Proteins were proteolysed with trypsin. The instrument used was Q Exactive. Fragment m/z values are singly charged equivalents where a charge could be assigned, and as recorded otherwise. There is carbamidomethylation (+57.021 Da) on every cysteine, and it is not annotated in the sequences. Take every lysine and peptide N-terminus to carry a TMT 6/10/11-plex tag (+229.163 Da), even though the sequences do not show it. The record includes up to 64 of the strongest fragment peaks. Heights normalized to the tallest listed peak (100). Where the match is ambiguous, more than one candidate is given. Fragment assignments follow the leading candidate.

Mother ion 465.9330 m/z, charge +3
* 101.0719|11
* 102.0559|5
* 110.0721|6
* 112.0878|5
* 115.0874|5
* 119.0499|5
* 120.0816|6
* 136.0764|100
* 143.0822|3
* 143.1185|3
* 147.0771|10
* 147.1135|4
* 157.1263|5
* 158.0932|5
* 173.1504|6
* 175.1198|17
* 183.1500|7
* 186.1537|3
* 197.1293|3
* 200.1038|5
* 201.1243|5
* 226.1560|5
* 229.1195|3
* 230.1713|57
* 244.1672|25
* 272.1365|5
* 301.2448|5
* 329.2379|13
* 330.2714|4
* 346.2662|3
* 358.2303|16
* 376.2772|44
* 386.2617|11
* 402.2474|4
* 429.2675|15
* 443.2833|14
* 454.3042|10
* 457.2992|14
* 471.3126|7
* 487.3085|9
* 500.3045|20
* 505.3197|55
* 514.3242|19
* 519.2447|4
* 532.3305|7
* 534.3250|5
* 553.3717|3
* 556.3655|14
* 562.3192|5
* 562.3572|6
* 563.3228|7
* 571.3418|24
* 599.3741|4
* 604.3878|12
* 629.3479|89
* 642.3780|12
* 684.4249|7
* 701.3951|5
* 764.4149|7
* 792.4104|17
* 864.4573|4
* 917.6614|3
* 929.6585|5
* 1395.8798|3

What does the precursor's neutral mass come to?
1394.777 Da = 3 × (m/z − 1.00728).

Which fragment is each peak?
102.0559: imm(E), 136.0764: imm(Y), 201.1243: VE-CO internal, 229.1195: VE internal, 230.1713: tag ion, 301.2448: a1, 329.2379: b1, 376.2772: y1, 443.2833: b2, 487.3085: y2-H2O, 505.3197: y2, 514.3242: b3, 604.3878: y3, 629.3479: b4, 764.4149: a5, 792.4104: b5

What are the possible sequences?
1. VNADYVEK, high, 99%

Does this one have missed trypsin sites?
It has none.